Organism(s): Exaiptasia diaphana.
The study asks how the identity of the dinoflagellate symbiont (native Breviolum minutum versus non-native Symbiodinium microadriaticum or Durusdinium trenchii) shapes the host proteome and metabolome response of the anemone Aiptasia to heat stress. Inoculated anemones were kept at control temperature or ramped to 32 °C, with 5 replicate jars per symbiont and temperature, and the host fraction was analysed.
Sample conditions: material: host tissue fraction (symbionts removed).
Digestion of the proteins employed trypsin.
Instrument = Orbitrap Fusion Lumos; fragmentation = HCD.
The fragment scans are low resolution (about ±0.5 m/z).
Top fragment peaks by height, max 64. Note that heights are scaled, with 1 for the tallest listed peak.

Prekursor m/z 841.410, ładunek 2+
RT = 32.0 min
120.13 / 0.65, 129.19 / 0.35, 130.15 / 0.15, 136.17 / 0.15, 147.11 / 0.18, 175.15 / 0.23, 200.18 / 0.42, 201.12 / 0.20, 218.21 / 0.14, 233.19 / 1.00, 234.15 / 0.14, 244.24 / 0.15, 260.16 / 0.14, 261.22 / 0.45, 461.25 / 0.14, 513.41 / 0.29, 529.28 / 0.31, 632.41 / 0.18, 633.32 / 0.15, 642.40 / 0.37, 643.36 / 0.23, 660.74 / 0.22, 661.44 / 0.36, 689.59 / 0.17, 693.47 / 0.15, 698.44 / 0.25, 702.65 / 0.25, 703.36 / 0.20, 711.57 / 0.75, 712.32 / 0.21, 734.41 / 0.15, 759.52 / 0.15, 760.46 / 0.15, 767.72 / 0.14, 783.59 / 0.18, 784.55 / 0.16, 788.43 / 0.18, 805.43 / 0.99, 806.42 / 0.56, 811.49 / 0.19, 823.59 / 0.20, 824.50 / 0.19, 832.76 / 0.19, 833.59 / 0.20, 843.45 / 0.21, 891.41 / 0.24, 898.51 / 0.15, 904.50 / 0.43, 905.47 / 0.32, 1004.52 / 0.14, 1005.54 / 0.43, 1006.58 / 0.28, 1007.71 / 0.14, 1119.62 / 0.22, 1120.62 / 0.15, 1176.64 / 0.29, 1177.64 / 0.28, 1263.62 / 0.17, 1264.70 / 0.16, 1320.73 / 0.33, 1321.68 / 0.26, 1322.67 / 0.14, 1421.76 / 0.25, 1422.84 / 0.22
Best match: FLTGSGNTVYLH[Carbamidomethyl]C[Carbamidomethyl]R
Certainty: fairly confident
Calculated mass: 1680.8042 Da
Intensity explained: 50%
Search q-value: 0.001
Peak identities: {"y1": 175.15, "y3": 529.28, "y4": 642.40, "y5": 805.43, "y6": 904.50, "y7": 1005.54, "y8": 1119.62, "y9": 1176.64, "y10": 1263.62, "y10(2+)": 632.41, "y11": 1320.73, "y12": 1421.76, "y12(2+)": 711.57, "b2": 261.22, "y5-17": 788.43, "a2": 233.19, "parent-18(2+)": 832.76, "imm Y": 136.17, "y5 isotope": 806.42, "y7 isotope": 1006.58, "y8 isotope": 1120.62, "y10 isotope": 1264.70, "y11 isotope": 1321.68, "y12 isotope": 1422.84}